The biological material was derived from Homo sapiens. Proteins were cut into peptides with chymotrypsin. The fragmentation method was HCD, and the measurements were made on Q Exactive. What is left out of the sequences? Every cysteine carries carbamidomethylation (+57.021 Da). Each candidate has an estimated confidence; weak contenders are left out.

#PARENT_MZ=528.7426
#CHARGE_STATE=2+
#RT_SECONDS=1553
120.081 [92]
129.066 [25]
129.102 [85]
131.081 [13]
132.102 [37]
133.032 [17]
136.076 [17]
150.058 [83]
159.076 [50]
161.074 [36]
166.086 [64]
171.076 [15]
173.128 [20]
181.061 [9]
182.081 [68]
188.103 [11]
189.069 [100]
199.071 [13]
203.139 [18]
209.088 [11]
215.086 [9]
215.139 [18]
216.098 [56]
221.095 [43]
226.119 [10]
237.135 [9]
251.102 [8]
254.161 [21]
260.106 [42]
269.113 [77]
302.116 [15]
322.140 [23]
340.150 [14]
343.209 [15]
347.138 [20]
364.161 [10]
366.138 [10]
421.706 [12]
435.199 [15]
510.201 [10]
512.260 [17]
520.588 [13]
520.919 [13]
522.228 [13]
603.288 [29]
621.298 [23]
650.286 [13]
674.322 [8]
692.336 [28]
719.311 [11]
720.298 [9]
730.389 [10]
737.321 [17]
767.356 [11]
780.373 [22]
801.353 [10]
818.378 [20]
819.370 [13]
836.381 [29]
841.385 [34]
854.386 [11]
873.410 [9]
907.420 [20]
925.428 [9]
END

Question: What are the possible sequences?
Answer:
1) TNPEHASVAM 99%

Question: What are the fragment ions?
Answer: 150.06 [y1 +M], 221.10 [y2 +A], 841.39 [y8], 216.10 [b2 +TN], 650.29 [b6], 737.32 [b7 +S], 836.38 [b8 +V], 907.42 [b9 +A], 199.07 [b2-NH3], 719.31 [b7-H2O], 720.30 [b7-NH3], 818.38 [b8-H2O], 819.37 [b8-NH3], 188.10 [a2], 364.16 [int(PEH)], 435.20 [int(PEHA)], 522.23 [int(PEHAS)], 621.30 [int(PEHASV)]

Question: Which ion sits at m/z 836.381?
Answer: The peak at m/z 836.381 is the ion b8, which here means the first 8 residues (TNPEHASV), charge 1+.

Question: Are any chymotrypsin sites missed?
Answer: None present.